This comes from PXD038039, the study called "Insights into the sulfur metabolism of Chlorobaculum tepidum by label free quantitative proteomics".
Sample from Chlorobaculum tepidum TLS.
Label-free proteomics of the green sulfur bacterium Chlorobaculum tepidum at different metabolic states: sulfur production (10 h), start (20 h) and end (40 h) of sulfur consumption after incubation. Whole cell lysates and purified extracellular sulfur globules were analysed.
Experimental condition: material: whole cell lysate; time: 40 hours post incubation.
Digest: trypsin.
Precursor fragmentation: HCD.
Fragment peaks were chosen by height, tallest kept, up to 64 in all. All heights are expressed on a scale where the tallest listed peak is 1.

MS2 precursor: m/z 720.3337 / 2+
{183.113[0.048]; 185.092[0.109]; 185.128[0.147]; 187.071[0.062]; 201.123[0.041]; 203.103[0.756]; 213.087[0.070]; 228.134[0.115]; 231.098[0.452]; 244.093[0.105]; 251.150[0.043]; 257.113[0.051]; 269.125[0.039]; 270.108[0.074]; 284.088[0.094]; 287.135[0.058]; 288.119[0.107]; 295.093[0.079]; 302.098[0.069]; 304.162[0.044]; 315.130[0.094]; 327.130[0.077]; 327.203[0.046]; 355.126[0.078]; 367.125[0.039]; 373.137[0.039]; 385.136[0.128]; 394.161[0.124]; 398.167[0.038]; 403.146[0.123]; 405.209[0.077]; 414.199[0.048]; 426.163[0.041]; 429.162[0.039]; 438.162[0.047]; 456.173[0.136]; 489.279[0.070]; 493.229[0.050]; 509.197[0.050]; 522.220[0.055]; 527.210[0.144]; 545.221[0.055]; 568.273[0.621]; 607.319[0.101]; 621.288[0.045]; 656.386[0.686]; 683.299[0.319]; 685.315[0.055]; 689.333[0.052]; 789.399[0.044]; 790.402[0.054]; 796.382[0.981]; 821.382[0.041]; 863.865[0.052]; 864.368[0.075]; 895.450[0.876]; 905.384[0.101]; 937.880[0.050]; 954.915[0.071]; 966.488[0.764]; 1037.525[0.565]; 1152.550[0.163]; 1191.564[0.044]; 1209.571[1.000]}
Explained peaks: y11 1209.571, y6 796.382, y7 895.450, y8 966.488, a2 203.103, y4 568.273, y9 1037.525, b2 231.098, y5 683.299, y10 1152.550, b6-H2O 527.210, b5-H2O 456.173, b4-H2O 385.136, internal YTE 394.161, b4 403.146, b3 288.119, internal GDA 244.093, internal EGD-H2O 284.088, internal GDAA 315.130, y3 405.209, b3-H2O 270.108, b2-H2O 213.087, internal EGD 302.098, internal EG 187.071, y2-NH3 287.135, b6 545.221, internal LDYT 493.229, y11-H2O 1191.564, y2 304.162, internal EGDA 373.137
Potential peptides:
* TEGDAAVLDYTER, confident, 99%
Modified residues: none
Molecular formula: C60H94N16O25
Monoisotopic mass: 1438.6576 Da
Explained intensity: 75%
Cleavages seen: 10 of 12
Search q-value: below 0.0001
Source protein: Histidinol dehydrogenase (hisD, Q8KEY6)
Position in protein: 41-53
Taxon: Chlorobaculum tepidum